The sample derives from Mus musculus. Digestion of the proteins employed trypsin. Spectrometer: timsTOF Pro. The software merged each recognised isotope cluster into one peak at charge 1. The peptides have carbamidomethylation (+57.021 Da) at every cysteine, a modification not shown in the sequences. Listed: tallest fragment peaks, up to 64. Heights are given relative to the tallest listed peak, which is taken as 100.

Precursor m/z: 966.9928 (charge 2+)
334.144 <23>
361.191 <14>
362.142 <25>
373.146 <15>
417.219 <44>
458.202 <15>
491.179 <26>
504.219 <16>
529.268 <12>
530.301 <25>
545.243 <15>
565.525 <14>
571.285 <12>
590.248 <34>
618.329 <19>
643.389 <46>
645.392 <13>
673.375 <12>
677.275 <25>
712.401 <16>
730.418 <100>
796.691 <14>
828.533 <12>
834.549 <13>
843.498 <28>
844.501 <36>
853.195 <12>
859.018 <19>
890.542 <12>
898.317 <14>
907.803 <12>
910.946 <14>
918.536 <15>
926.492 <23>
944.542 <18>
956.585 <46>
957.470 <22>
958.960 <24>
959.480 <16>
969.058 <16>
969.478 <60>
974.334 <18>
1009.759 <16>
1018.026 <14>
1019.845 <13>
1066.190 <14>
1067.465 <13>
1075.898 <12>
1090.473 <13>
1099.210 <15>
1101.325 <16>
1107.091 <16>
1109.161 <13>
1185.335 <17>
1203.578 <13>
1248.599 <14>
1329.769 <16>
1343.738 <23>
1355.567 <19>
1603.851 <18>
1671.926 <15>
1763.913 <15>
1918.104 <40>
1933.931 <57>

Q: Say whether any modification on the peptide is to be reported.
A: Yes. The peptide carries the following: oxidation on M2.

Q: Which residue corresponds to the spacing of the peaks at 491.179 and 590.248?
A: Spacing 99.069 -> valine (V), residue mass 99.068.

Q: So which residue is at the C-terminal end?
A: R, arginine.

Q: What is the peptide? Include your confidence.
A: DM(+15.99)VEVSNWLLSLLGANR [99%]

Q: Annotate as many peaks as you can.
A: 730.418 = y(7); 956.585 = y(9); 643.389 = y(6); 417.219 = y(4); 590.248 = b(5); 843.498 = y(8); 491.179 = b(4); 530.301 = y(5); 677.275 = b(6); 362.142 = b(3); 1343.738 = y(12); 334.144 = a(3); 712.401 = y(7)-18; 1090.473 = b(9); 1203.578 = b(10)

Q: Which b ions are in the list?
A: b3, b4, b5, b6, b9 and b10.

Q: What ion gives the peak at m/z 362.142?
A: The ion at m/z 362.142 is b(3), corresponding to the first 3 residues (DMV), charge 1+.

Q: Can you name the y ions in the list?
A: y4, y5, y6, y7, y8, y9 and y12.